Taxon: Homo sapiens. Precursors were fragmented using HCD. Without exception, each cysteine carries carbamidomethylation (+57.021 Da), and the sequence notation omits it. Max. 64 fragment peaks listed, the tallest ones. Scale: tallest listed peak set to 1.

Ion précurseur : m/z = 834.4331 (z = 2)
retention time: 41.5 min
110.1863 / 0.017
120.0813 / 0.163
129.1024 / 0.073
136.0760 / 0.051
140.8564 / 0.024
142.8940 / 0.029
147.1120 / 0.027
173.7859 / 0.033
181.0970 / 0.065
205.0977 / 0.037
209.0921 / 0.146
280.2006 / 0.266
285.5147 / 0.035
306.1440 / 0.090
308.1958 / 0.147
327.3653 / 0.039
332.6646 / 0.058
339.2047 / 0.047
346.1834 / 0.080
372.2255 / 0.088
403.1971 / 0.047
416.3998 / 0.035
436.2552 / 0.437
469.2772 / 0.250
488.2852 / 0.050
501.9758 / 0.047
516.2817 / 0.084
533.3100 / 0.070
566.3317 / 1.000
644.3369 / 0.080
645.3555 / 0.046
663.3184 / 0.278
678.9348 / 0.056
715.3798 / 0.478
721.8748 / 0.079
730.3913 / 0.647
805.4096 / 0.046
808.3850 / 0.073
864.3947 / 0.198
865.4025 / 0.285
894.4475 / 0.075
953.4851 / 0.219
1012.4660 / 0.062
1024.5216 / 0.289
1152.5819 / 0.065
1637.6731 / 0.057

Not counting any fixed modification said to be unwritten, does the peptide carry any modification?
Yes. Modification entry: cyclisation to pyroglutamate on the N-terminus.

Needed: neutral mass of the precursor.
1666.852 Da, where the mass equals 2 times (m/z − 1.00728).

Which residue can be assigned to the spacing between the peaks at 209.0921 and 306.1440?
The gap is 97.0519, which matches proline (P), residue mass 97.0528.

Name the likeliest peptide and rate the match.
[Gln->pyro-Glu]-QPPPLQAMQQPPPQK (0.99)

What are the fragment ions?
147.1120 = y1, 372.2255 = y3, 469.2772 = y4, 566.3317 = y5, 953.4851 = y8, 1024.5216 = y9, 1152.5819 = y10, 730.3913 = y13 2+, 209.0921 = b2, 306.1440 = b3, 403.1971 = b4, 516.2817 = b5, 644.3369 = b6, 715.3798 = b7, 129.1024 = y1-H2O, 805.4096 = y7-NH3, 721.8748 = y13-NH3 2+, 181.0970 = a2, 488.2852 = a5, 308.1958 = int. PPL, 339.2047 = int. PLQ, 436.2552 = int. PPLQ, 533.3100 = int. PPPLQ

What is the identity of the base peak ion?
m/z 566.3317 is y5: the last 5 residues (PPPQK), charge 1+.